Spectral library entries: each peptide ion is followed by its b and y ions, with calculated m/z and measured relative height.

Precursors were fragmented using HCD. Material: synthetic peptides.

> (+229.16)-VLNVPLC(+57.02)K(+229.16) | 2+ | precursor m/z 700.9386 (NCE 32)
[
(329.239,380) b1
(373.725,20) y4++
(376.276,110) y1
(442.323,210) b2
(536.306,140) y2
(556.366,519) b3
(649.390,40) y3
(655.434,519) b4
(746.443,999) y4
(845.512,120) y5
(865.571,40) b6
(959.555,150) y6
(1025.602,20) b7
(1072.639,210) y7
]

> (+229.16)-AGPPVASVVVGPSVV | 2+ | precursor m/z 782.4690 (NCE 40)
[
(118.086,30) y1
(217.155,130) y2
(301.207,200) b1
(304.187,30) y3
(358.229,360) b2
(401.239,170) y4
(455.282,230) b3
(458.261,70) y5
(552.334,30) b4
(557.329,20) y6
(651.403,619) b5
(656.398,20) y7
(722.440,529) b6
(809.472,999) b7
(908.540,869) b8
(1007.609,639) b9
(1106.677,170) b10
(1163.699,80) b11
]

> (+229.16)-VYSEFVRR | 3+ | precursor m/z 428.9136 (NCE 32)
[
(175.119,999) y1
(215.648,40) y3++
(289.182,649) y4++
(329.239,460) b1
(331.220,70) y2
(353.703,60) y5++
(397.219,70) y6++
(430.288,80) y3
(478.751,420) y7++
(492.302,589) b2
(555.811,390) b7++
(577.357,90) y4
(579.334,579) b3
(708.377,819) b4
(793.432,60) y6
(855.445,200) b5
(956.495,150) y7
]

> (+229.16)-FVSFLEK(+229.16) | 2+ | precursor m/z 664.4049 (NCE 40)
[
(376.276,999) y1
(377.239,829) b1
(476.307,410) b2
(505.318,270) y2
(563.339,390) b3
(618.402,250) y3
(710.407,260) b4
(765.471,210) y4
(823.492,180) b5
(852.503,290) y5
(951.571,200) y6
(952.534,230) b6
]

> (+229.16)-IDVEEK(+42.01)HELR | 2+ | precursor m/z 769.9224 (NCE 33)
[
(175.119,569) y1
(288.203,739) y2
(343.254,440) b1
(417.246,70) y3
(458.281,999) b2
(493.274,40) b6++
(554.305,110) y4
(557.350,180) b3
(561.803,250) b7++
(626.325,539) b8++
(682.867,210) b9++
(686.392,260) b4
(724.410,310) y5
(815.435,330) b5
(853.453,220) y6
(982.495,190) y7
(985.540,340) b6
(1081.564,529) y8
(1122.599,120) b7
(1196.591,380) y9
(1251.642,220) b8
(1364.726,130) b9
]

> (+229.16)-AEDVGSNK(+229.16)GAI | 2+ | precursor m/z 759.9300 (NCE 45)
[
(301.207,300) b1
(430.250,260) b2
(545.277,999) b3
(617.418,80) y4
(630.353,30) b8++
(644.345,120) b4
(658.864,30) b9++
(694.383,10) b10++
(701.367,90) b5
(731.461,50) y5
(788.399,50) b6
(818.493,30) y6
(875.515,60) y7
(902.442,70) b7
(974.583,40) y8
(1089.610,20) y9
]

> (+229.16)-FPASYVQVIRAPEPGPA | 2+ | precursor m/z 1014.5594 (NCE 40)
[
(187.108,500) y2
(244.129,230) y3
(341.182,569) y4
(377.239,999) b1
(474.291,90) b2
(545.328,130) b3
(567.277,50) y6
(632.361,180) b4
(638.314,60) y7
(695.906,40) b10++
(794.416,120) y8
(795.424,260) b5
(844.472,40) b13++
(894.492,150) b6
(907.500,90) y9
(1006.568,70) y10
(1022.551,170) b7
(1121.619,70) b8
(1134.627,120) y11
(1233.695,130) y12
(1234.703,80) b9
(1396.758,60) y13
(1483.790,80) y14
(1554.828,50) y15
(1651.880,300) y16
]

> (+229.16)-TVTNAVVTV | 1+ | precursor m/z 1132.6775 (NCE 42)
[
(219.134,20) y2
(331.218,999) b1
(430.286,549) b2
(531.334,450) b3
(645.377,969) b4
(716.414,539) b5
(815.482,90) b6
(914.551,10) b7
]

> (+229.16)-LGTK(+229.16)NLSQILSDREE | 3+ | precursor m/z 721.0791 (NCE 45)
[
(148.060,150) y1
(343.254,410) b1
(400.276,250) b2
(429.794,190) b4++
(433.204,999) y3
(486.816,579) b5++
(501.323,160) b3
(543.358,260) b6++
(548.231,90) y4
(586.874,380) b7++
(635.263,200) y5
(650.903,539) b8++
(707.445,60) b9++
(748.347,210) y6
(861.431,150) y7
(989.490,50) y8
(1076.522,170) y9
(1303.649,70) y11
]

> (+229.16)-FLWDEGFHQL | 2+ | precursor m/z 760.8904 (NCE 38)
[
(132.102,40) y1
(260.160,120) y2
(377.239,470) b1
(397.219,270) y3
(490.323,490) b2
(601.309,40) y5
(631.314,160) b8++
(676.402,230) b3
(695.343,90) b9++
(730.352,40) y6
(791.429,809) b4
(920.472,300) b5
(977.493,999) b6
(1124.561,839) b7
(1261.620,30) b8
]

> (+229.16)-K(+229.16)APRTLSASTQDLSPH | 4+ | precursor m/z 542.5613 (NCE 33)
[
(156.077,999) y1
(253.130,470) y2
(294.218,30) b1++
(340.162,90) y3
(404.932,10) b7+++
(428.612,40) b8+++
(453.246,70) y4
(457.622,110) b9+++
(491.305,140) b10+++
(533.991,120) b11+++
(568.273,80) y5
(572.333,719) b12+++
(606.895,30) b7++
(610.028,40) b13+++
(639.039,70) b14+++
(642.414,90) b8++
(671.390,70) b15+++
(685.930,180) b9++
(696.331,30) y6
(736.453,150) b10++
(800.483,30) b11++
(857.996,280) b12++
]

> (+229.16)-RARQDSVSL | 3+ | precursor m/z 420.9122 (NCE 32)
[
(132.102,596) y1
(219.134,684) y2
(307.208,70) b3++
(428.751,999) b5++
(472.267,859) b6++
(521.801,491) b7++
(565.317,368) b8++
]